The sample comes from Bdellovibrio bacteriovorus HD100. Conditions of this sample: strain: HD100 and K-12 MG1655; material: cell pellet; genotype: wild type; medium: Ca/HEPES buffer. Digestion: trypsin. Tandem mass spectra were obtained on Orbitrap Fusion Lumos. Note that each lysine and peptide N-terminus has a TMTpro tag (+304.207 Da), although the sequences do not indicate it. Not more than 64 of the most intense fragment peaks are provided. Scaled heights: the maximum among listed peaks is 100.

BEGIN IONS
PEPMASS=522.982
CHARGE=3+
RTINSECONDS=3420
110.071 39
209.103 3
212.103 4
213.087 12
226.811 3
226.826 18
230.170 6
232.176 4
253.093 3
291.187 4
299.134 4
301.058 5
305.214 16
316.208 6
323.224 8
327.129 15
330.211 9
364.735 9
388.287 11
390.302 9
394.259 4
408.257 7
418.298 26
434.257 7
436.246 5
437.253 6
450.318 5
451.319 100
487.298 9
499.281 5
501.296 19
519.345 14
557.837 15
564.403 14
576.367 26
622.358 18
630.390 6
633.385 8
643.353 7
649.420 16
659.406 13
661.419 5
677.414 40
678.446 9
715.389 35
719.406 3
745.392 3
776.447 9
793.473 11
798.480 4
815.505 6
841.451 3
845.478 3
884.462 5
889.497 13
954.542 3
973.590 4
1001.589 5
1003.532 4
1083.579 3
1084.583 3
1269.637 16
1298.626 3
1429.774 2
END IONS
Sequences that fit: {"ITGTPDNLK": "high, 99%"}
Modified residues: only the fixed ones; Theoretical neutral mass: 1565.9274 Da; Cleavages seen: 8 of 8; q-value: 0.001; Species: Bdellovibrio bacteriovorus; Residues the ladder does not order: none
Peak identities: y1 +K 451.319, y2 +L 564.403, y3 +N 678.446, y4 +D 793.473, b1 +I 418.298, b2 +T 519.345, b3 +G 576.367, b4 +T 677.414, b6 +PD 889.497, b7 +N 1003.532, y3-NH3 661.419, y4-NH3 776.447, y5-NH3 2+ 437.253, b4-H2O 659.406, a1 390.302, a4 649.420, internal PD 213.087, internal PDN 327.129, intact tag 305.214
Looks chimeric with: RSVPAWLEADHAK, 4+, precursor 522.80. Ions: b5 815.505, y5 845.478, b6 1001.589, b10 1429.774